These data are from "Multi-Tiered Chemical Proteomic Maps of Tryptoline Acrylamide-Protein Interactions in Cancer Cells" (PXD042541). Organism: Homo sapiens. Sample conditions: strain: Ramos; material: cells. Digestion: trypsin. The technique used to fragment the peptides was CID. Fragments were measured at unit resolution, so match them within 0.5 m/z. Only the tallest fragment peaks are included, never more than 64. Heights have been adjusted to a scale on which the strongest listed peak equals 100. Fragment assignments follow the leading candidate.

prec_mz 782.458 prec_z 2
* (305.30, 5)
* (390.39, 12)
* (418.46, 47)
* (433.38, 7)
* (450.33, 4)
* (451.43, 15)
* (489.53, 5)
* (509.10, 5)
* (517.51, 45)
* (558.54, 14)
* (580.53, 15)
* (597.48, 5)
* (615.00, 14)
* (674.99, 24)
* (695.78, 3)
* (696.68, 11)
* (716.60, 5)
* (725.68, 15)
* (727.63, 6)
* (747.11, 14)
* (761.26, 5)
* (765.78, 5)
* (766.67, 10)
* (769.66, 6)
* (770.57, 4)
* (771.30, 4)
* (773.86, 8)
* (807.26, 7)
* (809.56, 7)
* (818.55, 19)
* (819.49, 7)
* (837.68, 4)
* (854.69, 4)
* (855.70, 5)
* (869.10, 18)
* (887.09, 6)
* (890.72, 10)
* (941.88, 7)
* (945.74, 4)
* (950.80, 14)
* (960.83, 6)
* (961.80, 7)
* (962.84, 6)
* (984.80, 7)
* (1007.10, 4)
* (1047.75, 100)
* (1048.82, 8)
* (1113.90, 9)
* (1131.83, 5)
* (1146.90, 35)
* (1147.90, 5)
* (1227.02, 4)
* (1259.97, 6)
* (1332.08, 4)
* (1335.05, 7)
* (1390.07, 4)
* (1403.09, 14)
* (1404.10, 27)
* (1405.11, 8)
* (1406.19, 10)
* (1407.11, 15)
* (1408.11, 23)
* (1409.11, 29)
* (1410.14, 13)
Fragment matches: 390.39 a1+ | 418.46 b1+ | 433.38 y3-H2O+ | 451.43 y3+ | 489.53 a2+ | 517.51 b2+ | 580.53 y4+ | 727.63 b4+ | 773.86 p-H2O++ | 855.70 b5+ | 950.80 y7+ | 984.80 b6+ | 1047.75 y8+ | 1048.82 y8+ isotope | 1113.90 b7+ | 1146.90 y9+ | 1147.90 y9+ isotope | 1227.02 b8+ | 1390.07 b9+
What it could be: {"[+304.2071]-LVPLQEEIYR": "99%"}
Formula: C66[13C]7H119N15[15N]2O20; Explained intensity: 45%; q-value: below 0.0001; Source protein: DNA excision repair protein ERCC-6-like (ERCC6L, Q2NKX8); Residues: 373-382; Taxon: Homo sapiens; Order not fixed by the main ion series: none